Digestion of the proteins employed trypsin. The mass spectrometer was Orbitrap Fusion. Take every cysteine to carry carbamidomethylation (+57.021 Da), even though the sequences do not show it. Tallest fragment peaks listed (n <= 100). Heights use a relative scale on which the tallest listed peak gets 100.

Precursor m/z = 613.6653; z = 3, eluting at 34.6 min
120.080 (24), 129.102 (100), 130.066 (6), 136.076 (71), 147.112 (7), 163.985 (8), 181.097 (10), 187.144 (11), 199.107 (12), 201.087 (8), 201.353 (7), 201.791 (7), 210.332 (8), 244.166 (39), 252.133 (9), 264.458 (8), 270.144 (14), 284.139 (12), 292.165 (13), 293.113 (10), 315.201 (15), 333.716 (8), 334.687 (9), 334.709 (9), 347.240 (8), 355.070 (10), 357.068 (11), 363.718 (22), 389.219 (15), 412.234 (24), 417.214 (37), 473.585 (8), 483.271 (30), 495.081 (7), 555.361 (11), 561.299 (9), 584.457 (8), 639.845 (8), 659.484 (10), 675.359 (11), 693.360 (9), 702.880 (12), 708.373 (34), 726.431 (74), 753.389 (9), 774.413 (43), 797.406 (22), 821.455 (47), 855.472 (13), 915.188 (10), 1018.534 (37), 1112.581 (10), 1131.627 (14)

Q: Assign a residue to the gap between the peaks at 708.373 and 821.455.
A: The step is 113.082; leucine or isoleucine (L/I) has residue mass 113.084 and matches it.

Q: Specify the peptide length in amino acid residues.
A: 15 residues long.

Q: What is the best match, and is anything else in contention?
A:
1. KYPTAFIYEPWKAPK (very high)

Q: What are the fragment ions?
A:
* 120.080 = Imm-F
* 129.102 = y1-H2O
* 136.076 = Imm-Y
* 147.112 = y1
* 181.097 = internal PT-H2O
* 199.107 = internal PT
* 244.166 = y2
* 252.133 = internal PTA-H2O
* 270.144 = internal PTA
* 284.139 = internal PW
* 292.165 = b2
* 293.113 = internal YE
* 315.201 = y3
* 363.718 = y6(2+)
* 389.219 = b3
* 412.234 = internal PWK
* 417.214 = internal PTAF
* 483.271 = internal PWKA
* 561.299 = b5
* 639.845 = y10(2+)
* 675.359 = y11(2+)
* 693.360 = internal PTAFIY
* 708.373 = b6
* 726.431 = y6
* 774.413 = y13(2+)
* 821.455 = b7
* 855.472 = y7
* 1018.534 = y8
* 1131.627 = y9

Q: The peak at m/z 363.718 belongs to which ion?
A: m/z 363.718 corresponds to y6(2+), i.e. the last 6 residues (PWKAPK), charge 2+.

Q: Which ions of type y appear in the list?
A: y1, y2, y3, y6, y7, y8, y9, y10, y11 and y13.

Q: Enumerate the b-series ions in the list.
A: b2, b3, b5, b6 and b7.

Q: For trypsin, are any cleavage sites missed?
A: It contains 2, located after K1 and K12.